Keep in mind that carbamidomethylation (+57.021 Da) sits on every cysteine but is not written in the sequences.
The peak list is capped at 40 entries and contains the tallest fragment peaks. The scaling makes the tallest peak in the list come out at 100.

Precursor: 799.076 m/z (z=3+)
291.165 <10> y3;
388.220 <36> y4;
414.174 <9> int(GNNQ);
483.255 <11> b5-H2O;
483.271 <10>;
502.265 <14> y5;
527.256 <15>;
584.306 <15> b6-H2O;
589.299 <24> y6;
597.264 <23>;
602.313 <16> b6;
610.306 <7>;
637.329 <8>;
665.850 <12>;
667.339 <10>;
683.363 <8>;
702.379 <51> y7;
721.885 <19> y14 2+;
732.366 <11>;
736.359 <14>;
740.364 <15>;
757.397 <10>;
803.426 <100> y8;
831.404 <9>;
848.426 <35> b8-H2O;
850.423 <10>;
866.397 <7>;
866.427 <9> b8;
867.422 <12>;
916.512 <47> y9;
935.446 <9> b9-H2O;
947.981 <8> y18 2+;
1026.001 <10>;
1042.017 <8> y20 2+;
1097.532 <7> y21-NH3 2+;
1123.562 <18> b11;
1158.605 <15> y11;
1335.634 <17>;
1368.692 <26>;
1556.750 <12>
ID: ALQSTTTYSIGNNQLTLSNPSGK
Posterior probability: 0.99
Theoretical neutral mass: 2394.2027 Da
Share of listed intensity explained: 65%
Backbone bonds with an ion: 14 of 22
Protein match: Heat shock protein HslJ (SAMN05444388_102151, A0A1M5IKW5)
Residues the ladder does not order: A1-Q3, S4-T5, T7-Y8, I10-G11, N13-Q14, S21-K23

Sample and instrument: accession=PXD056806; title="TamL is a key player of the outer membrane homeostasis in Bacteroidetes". Source organism: Flavobacterium johnsoniae. Sample conditions: medium: CYE medium. Protein digestion was performed with trypsin. For these measurements the instrument was timsTOF Pro.